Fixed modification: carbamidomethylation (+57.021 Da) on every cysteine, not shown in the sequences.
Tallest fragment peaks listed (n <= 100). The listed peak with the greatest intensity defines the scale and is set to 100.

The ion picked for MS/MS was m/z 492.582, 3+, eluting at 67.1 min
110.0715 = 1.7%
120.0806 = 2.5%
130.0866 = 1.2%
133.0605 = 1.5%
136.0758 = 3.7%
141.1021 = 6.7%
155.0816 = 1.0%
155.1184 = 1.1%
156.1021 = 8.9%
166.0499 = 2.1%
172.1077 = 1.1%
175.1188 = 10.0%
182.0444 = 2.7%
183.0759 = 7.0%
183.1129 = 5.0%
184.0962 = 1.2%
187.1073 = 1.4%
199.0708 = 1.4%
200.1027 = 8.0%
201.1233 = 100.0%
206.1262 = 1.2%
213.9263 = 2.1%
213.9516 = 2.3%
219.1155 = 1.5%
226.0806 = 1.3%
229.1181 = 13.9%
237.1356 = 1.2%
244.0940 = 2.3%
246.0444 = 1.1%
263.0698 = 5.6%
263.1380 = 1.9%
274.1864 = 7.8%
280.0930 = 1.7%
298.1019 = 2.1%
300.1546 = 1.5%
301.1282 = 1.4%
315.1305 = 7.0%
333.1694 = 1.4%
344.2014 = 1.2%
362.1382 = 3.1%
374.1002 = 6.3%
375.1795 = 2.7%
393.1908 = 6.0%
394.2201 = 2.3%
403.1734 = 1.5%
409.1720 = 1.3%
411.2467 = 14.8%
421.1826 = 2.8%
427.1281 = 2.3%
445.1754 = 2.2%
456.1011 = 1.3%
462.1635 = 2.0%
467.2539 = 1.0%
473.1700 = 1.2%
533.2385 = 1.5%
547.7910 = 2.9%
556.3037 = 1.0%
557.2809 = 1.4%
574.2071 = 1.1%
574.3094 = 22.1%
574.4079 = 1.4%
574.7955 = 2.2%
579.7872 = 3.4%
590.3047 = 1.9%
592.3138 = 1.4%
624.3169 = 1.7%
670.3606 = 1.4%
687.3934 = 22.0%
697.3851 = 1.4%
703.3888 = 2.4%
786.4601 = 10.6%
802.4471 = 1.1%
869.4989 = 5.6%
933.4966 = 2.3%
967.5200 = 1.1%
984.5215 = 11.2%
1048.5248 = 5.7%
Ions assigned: 175.1188 y1 +R | 274.1864 y2 +V | 411.2467 y3 +H | 206.1262 y3^2 | 574.3094 y4 +Y | 687.3934 y5 +L | 344.2014 y5^2 | 786.4601 y6 +V | 933.4966 y7 +M[Oxidation] | 467.2539 y7^2 | 1048.5248 y8 +D | 624.3169 y10^2 +AQ | 229.1181 b2 +DI | 300.1546 b3 +A | 394.2201 y3-NH3 | 557.2809 y4-NH3 | 670.3606 y5-NH3 | 869.4989 y7-CH4SO | 984.5215 y8-CH4SO | 579.7872 y9-H2O^2 | 592.3138 y10-CH4SO^2 | 201.1233 a2 | 172.1077 int AQ-CO | 200.1027 int AQ | 237.1356 int HV | 244.0940 int QD | 263.0698 int DM[Oxidation] | 301.1282 int YH | 315.1305 int AQD | 362.1382 int DM[Oxidation]V | 462.1635 int AQDM[Oxidation] | 110.0715 Imm-H | 136.0758 Imm-Y
Candidate sequences: {"DIAQDM[Oxidation]VLYHVR": "very strong"}
Formula: C64H102N18O20S | Theoretical neutral mass: 1474.7238 Da | Intensity explained: 73% | Bond coverage: 10 of 11 | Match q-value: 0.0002 | Precursor neutral mass: 1474.724 Da | Order not shown by the fragments: D1-I2

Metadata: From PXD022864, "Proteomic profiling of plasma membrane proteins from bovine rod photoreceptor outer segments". The study covers Bos taurus and Mus musculus. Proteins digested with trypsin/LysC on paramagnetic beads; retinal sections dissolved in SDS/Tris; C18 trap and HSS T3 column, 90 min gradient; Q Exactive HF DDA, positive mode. Sample conditions: material: retina serial section; section number: 2. The sample was digested using trypsin. Instrument: Q Exactive HF, HCD.